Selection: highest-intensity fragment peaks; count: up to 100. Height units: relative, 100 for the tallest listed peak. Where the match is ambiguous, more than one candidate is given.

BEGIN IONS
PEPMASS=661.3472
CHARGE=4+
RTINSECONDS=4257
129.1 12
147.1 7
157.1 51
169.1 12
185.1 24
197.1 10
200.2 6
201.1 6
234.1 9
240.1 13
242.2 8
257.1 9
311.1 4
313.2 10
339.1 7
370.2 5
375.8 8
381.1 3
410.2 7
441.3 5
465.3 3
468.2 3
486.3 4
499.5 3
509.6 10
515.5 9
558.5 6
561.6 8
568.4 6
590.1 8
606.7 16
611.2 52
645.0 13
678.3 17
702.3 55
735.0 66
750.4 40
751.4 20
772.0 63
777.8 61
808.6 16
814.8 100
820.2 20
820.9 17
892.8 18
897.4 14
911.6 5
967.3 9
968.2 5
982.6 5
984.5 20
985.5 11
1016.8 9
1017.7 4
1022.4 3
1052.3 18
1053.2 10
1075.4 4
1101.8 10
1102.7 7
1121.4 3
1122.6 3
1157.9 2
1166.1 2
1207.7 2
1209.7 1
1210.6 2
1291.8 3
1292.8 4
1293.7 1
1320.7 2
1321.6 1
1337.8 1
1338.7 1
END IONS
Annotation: 147.1 y1 +K, 234.1 y2 +S, 381.1 y3 +F, 468.2 y4 +S, 750.4 y7 +PAN, 375.8 y7^2+, 897.4 y8 +F, 984.5 y9 +S, 1121.4 y10 +H, 561.6 y10^2+, 590.1 y11^2+ +G, 1291.8 y12 +L, 967.3 y17^2+, 645.0 y17^3+, 1016.8 y18^2+ +V, 678.3 y18^3+, 1052.3 y19^2+ +A, 1101.8 y20^2+ +V, 735.0 y20^3+, 777.8 y21^3+ +Q, 820.2 y22^3+ +Q, 185.1 b2 +AL, 313.2 b3 +Q, 441.3 b4 +Q, 611.2 b6 +VA, 129.1 y1-H2O, 1122.6 b21-H2O^2+, 157.1 a2, 751.4 y7 M+1, 985.5 y9 M+1
Top candidate: ALQQVAVQLRDELGHSFPANSFSK, almost certain
Modifications: none
Molecular formula: C117H184N34O36
Theoretical neutral mass: 2641.3612 Da
Precursor mass error: -0.6 ppm
Intensity explained: 53%
Protein's organism: Mus musculus
Order taken from the database: A1-L2, Q8-E12, P18-N20

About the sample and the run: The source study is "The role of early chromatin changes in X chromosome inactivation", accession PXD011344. Organism of origin: Mus musculus. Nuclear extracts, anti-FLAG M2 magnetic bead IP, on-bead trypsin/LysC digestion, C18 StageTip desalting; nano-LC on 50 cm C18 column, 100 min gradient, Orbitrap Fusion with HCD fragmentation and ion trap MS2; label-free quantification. Conditions of this sample: strain: TX1072 female embryonic stem cell line or derived clone; material: embryonic stem cell nuclear extract; extract: anti-FLAG immunoprecipitation, on-bead digest. Protein cleavage by trypsin. Fragmentation was carried out by HCD, with Orbitrap Fusion as the instrument. The fragment scans are low resolution (about ±0.5 m/z).